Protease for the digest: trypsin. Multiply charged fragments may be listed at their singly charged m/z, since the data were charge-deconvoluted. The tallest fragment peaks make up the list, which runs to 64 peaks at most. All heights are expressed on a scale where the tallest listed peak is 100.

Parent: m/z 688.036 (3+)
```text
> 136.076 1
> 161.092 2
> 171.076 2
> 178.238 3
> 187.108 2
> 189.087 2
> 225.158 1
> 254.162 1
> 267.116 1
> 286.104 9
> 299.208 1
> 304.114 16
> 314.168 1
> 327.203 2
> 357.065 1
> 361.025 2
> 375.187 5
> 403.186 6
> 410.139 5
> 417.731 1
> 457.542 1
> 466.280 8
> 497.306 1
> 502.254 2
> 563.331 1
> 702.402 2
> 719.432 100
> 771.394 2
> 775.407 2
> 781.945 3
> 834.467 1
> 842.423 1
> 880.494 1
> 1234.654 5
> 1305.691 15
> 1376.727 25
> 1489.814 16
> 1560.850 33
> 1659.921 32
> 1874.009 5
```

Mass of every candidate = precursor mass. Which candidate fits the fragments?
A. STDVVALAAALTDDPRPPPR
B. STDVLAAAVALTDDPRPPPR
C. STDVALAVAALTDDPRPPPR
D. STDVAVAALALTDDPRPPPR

Best fit: A
A count of matched b and y ions gives 15 for A, 10 for B, 11 for C and 11 for D.

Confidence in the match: 0.99
Peak labels: y6 = 719.432, y15 = 1560.850, y16 = 1659.921, y13 = 1376.727, y14 = 1489.814, b3 = 304.114, y12 = 1305.691, b3-18 = 286.104, y4 = 466.280, b4 = 403.186, a4 = 375.187, y18 = 1874.009, y11 = 1234.654, int. ALAA = 327.203, b5 = 502.254, b2-18 = 171.076, a2 = 161.092, y6-17 = 702.402, b2 = 189.087, y2-18 = 254.162, y7(2+) = 417.731, y7 = 834.467